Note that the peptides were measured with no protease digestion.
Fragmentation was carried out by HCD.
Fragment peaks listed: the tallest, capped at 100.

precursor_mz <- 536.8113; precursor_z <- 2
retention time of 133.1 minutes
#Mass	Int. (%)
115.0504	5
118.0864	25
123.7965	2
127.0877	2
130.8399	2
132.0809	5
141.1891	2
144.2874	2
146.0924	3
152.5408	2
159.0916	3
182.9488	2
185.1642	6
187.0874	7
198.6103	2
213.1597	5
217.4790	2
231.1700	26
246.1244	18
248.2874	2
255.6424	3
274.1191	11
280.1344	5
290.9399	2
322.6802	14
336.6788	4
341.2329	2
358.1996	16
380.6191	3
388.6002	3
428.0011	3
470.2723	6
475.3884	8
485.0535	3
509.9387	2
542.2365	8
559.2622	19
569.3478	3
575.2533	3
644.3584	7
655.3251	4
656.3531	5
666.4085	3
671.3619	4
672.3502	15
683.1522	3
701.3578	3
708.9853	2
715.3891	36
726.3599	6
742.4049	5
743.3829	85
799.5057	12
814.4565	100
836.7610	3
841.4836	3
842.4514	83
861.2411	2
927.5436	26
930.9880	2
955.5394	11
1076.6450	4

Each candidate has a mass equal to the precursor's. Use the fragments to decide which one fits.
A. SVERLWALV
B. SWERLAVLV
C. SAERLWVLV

Best fit: B
Count of matched b and y ions: 4 for A, 11 for B and 5 for C.

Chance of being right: 99%
Fragment ions: 118.0864 is y1; 159.0916 is imm(W); 213.1597 is y2-18; 231.1700 is y2; 246.1244 is a2; 274.1191 is b2; 280.1344 is b4^2+; 336.6788 is b5^2+; 341.2329 is internal RLA; 470.2723 is internal ERLA; 542.2365 is b4-17; 559.2622 is b4; 655.3251 is b5-17; 672.3502 is b5; 715.3891 is a6; 726.3599 is b6-17; 743.3829 is b6; 799.5057 is y7; 814.4565 is a7; 842.4514 is b7; 927.5436 is a8; 955.5394 is b8